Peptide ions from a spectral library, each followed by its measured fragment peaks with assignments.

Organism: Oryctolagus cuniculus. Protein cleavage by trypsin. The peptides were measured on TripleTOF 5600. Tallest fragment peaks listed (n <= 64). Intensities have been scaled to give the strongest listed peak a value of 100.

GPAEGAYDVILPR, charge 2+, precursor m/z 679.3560
m=102.0548 h=29 (imm E)
m=110.0716 h=37
m=129.0641 h=24
m=129.1010 h=46
m=155.0855 h=42
m=169.0988 h=24
m=169.1335 h=53
m=183.1511 h=29
m=185.0894 h=43
m=198.1264 h=29 (a_3)
m=199.1059 h=24
m=213.0863 h=37
m=226.1181 h=61 (b_3)
m=240.0948 h=29
m=241.0760 h=29
m=253.0948 h=64
m=255.1427 h=24 (y_2-NH3)
m=272.1676 h=29 (y_2)
m=310.1369 h=24
m=326.1696 h=38
m=354.1667 h=29
m=369.1736 h=19
m=371.2061 h=19
m=381.1887 h=19
m=385.2559 h=19 (y_3)
m=400.1636 h=52
m=410.1849 h=33
m=441.2366 h=19
m=455.2089 h=19
m=472.2234 h=24
m=506.2224 h=14
m=564.2809 h=19
m=568.3034 h=19
m=597.4045 h=71 (y_5)
m=598.3993 h=11
m=682.3019 h=19
m=684.3090 h=19
m=712.4344 h=38 (y_6)
m=720.3672 h=24
m=732.3947 h=19
m=749.3582 h=29
m=774.3625 h=14
m=792.4019 h=19
m=795.3836 h=19
m=803.3595 h=19
m=831.4193 h=19
m=870.4136 h=10
m=875.4830 h=29 (y_7)
m=896.4268 h=25
m=946.5107 h=30
m=960.3998 h=14
m=1002.5629 h=10
m=1003.5558 h=100 (y_9)
m=1041.5778 h=33
m=1052.4556 h=19
m=1067.4968 h=10
m=1090.5204 h=10
m=1132.6090 h=52 (y_10)
m=1140.6571 h=10
m=1203.6300 h=34 (y_11)
m=1207.4928 h=10
m=1261.5491 h=10
m=1278.6614 h=10
m=1280.5996 h=10
Confidence: 0.99

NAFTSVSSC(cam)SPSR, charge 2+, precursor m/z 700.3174
m=120.0811 h=25 (imm F)
m=141.0652 h=10
m=158.0918 h=15 (a_2)
m=171.0774 h=3
m=175.1191 h=13 (y_1)
m=186.0871 h=15 (b_2)
m=200.1062 h=6
m=201.1030 h=5
m=215.1335 h=3
m=225.1013 h=3
m=226.0794 h=4
m=228.1128 h=7
m=231.1080 h=3
m=240.1350 h=3
m=243.1401 h=5
m=245.1215 h=6 (y_2-NH3)
m=249.1204 h=7
m=270.1348 h=4
m=274.1179 h=17
m=283.1520 h=4
m=294.1697 h=4
m=299.1685 h=5
m=300.1348 h=4
m=300.1765 h=7
m=312.1374 h=4
m=315.1515 h=7
m=316.1284 h=10 (b_3-NH3)
m=318.1408 h=4
m=330.1601 h=4
m=333.1573 h=25 (b_3)
m=335.1104 h=4
m=341.2106 h=5
m=342.1780 h=14 (y_3-NH3)
m=343.1675 h=5
m=359.2054 h=13 (y_3)
m=381.1755 h=3
m=399.1600 h=6
m=412.1845 h=3
m=416.1988 h=5
m=417.1881 h=4
m=426.1792 h=3
m=428.2206 h=3 (y_4-H2O)
m=429.2090 h=7 (y_4-NH3)
m=446.2354 h=12 (y_4)
m=458.2916 h=11
m=468.1763 h=4
m=485.2077 h=7
m=503.2228 h=5 (b_5-H2O)
m=606.2640 h=19 (y_5)
m=693.3010 h=21 (y_6)
m=750.3147 h=6
m=762.3289 h=7
m=780.3307 h=95 (y_7)
m=879.3986 h=38 (y_8)
m=948.4437 h=6
m=966.4260 h=70 (y_9)
m=967.4423 h=5
m=1023.4497 h=4
m=1031.4855 h=3
m=1049.4767 h=5 (y_10-H2O)
m=1067.4774 h=100 (y_10)
m=1077.4583 h=3
m=1196.5422 h=6 (y_11-H2O)
m=1214.5439 h=36 (y_11)
Confidence: 0.99

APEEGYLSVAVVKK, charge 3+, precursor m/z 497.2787
m=129.1023 h=66 (y_1-H2O)
m=130.0859 h=8 (y_1-NH3)
m=136.0752 h=39 (imm Y)
m=141.1024 h=12 (a_2)
m=143.1174 h=11 (int. VA-CO)
m=147.1128 h=15 (y_1)
m=159.1114 h=16 (int. SV-CO)
m=169.0972 h=7 (b_2)
m=171.1112 h=19 (int. VA)
m=187.1084 h=13 (int. SV)
m=188.1066 h=6
m=193.0983 h=11 (int. GY-CO)
m=199.1080 h=26 (int. PE-CO)
m=221.0913 h=6 (int. GY)
m=227.1024 h=53 (int. PE)
m=228.1701 h=32 (int. VK)
m=241.0829 h=14 (int. EE-H2O)
m=257.1973 h=9 (y_2-H2O)
m=258.1445 h=30 (int. SVA)
m=258.1863 h=10 (y_2-NH3)
m=259.0910 h=9 (int. EE)
m=259.1435 h=16
m=270.1833 h=21 (int. VAV)
m=275.2087 h=60 (y_2)
m=280.1318 h=6 (b_3-H2O)
m=298.1006 h=8
m=298.1445 h=9 (b_3)
m=316.1171 h=14
m=329.2170 h=7
m=350.1367 h=10 (int. EGY)
m=356.1456 h=49 (int. PEE)
m=357.2115 h=16 (int. SVAV)
m=374.2749 h=51 (y_3)
m=413.1674 h=36 (int. PEEG)
m=415.1868 h=7
m=416.1822 h=7
m=427.1886 h=11 (b_4)
m=430.1891 h=6
m=433.1761 h=9
m=451.1815 h=8
m=456.2069 h=7 (a_5)
m=473.3442 h=42 (y_4)
m=484.2024 h=22 (b_5)
m=530.2211 h=8
m=544.3813 h=100 (y_5)
m=545.2243 h=6
m=548.2328 h=51
m=553.2222 h=7
m=576.2323 h=40 (int. PEEGY)
m=619.2731 h=46 (a_6)
m=643.4479 h=23 (y_6)
m=647.2656 h=35 (b_6)
m=661.3072 h=13
m=689.3126 h=14 (int. PEEGYL)
m=716.2807 h=6
m=730.4843 h=55 (y_7)
m=732.3539 h=10 (a_7)
m=758.3367 h=13
m=760.3488 h=10 (b_7)
m=776.3378 h=6
m=829.3732 h=21 (b_8-H2O)
m=843.5580 h=10 (y_8)
m=847.3745 h=8 (b_8)
m=1063.6527 h=7 (y_10)
Confidence: 0.99

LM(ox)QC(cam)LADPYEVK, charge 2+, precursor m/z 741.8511
m=110.0706 h=13
m=129.1020 h=19 (y_1-H2O)
m=130.0868 h=10 (y_1-NH3)
m=136.0751 h=11 (imm Y)
m=143.1159 h=11
m=147.1140 h=10 (y_1)
m=169.1326 h=14
m=171.1127 h=14
m=180.1017 h=54
m=197.1291 h=19 (b_2-CH4SO)
m=201.0901 h=7
m=212.1030 h=6
m=226.1178 h=8
m=233.1284 h=23 (a_2)
m=244.0895 h=10
m=246.1290 h=10
m=246.1806 h=15 (y_2)
m=258.1062 h=6
m=258.1528 h=26
m=261.1230 h=39 (b_2)
m=271.0823 h=6
m=272.0706 h=13
m=274.1102 h=6
m=276.0977 h=11
m=278.1566 h=6
m=288.2014 h=6
m=289.0985 h=10
m=293.1156 h=6
m=300.1558 h=6 (int. LAD)
m=313.1841 h=8
m=325.1835 h=9 (b_3-CH4SO)
m=355.1611 h=13
m=357.2080 h=18 (y_3-H2O)
m=372.1388 h=7
m=375.2187 h=13 (y_3)
m=385.1537 h=17
m=389.1812 h=6 (b_3)
m=390.1630 h=53 (int. PYE)
m=402.1801 h=9 (int. QC(cam)L)
m=406.2134 h=6
m=444.2573 h=6
m=455.2120 h=9
m=456.1899 h=6
m=458.2048 h=7
m=489.2343 h=14 (int. PYEV)
m=505.1900 h=12 (int. DPYE)
m=570.2266 h=16
m=576.2339 h=8
m=635.3377 h=100 (y_5)
m=667.3409 h=9
m=668.3309 h=9
m=682.3666 h=7
m=700.3694 h=10
m=750.3622 h=11 (y_6)
m=784.3575 h=11 (b_7-CH4SO)
m=795.3557 h=17
m=821.3947 h=22 (y_7)
m=879.4799 h=6
m=934.4813 h=16 (y_8)
m=1033.5621 h=12
m=1094.5116 h=20 (y_9)
m=1205.5500 h=14 (y_10-NH3)
m=1222.5519 h=6 (y_10)
m=1222.6268 h=11
Confidence: 0.99

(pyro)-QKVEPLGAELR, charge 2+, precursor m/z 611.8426
m=102.0536 h=4 (imm E)
m=120.0818 h=5
m=129.1048 h=18
m=130.0958 h=5
m=136.0780 h=5
m=158.0894 h=4 (y_1-NH3)
m=175.1221 h=8 (y_1)
m=181.0872 h=5
m=195.1108 h=5
m=211.1445 h=4 (int. PL)
m=222.1255 h=5 (b_2-H2O)
m=226.1157 h=5
m=227.1042 h=4 (int. EP)
m=240.1339 h=20 (b_2)
m=256.1655 h=5
m=267.0047 h=5
m=267.9972 h=4
m=268.1675 h=4 (int. PLG)
m=271.1740 h=5 (y_2-NH3)
m=272.1289 h=7
m=277.1503 h=4
m=288.2043 h=20 (y_2)
m=304.1589 h=4
m=311.2047 h=4 (a_3)
m=321.1898 h=31 (b_3-H2O)
m=322.1872 h=7
m=323.1703 h=5
m=339.2013 h=30 (b_3)
m=351.1687 h=17
m=371.1973 h=5
m=387.1345 h=4
m=422.2313 h=4
m=422.2645 h=4
m=432.2330 h=4
m=440.2466 h=7 (a_4)
m=450.2339 h=8 (b_4-H2O)
m=468.2400 h=15 (b_4)
m=488.2774 h=4 (y_4)
m=498.2383 h=4
m=516.2239 h=3
m=545.3030 h=30 (y_5)
m=569.3357 h=3
m=579.2879 h=3
m=581.3109 h=7
m=658.3916 h=13 (y_6)
m=680.3961 h=4
m=686.4332 h=3
m=698.3245 h=3
m=737.4378 h=2 (y_7-H2O)
m=738.4014 h=5 (y_7-NH3)
m=755.4399 h=100 (y_7)
m=820.3857 h=2
m=836.4967 h=2
m=866.4777 h=12 (y_8-H2O)
m=884.4924 h=26 (y_8)
m=885.4712 h=3
m=947.5121 h=3
m=950.4614 h=2
m=951.4966 h=4
m=983.5215 h=2
m=983.5762 h=7
m=1013.4833 h=2
m=1028.4696 h=2
m=1044.5737 h=2
Confidence: 0.99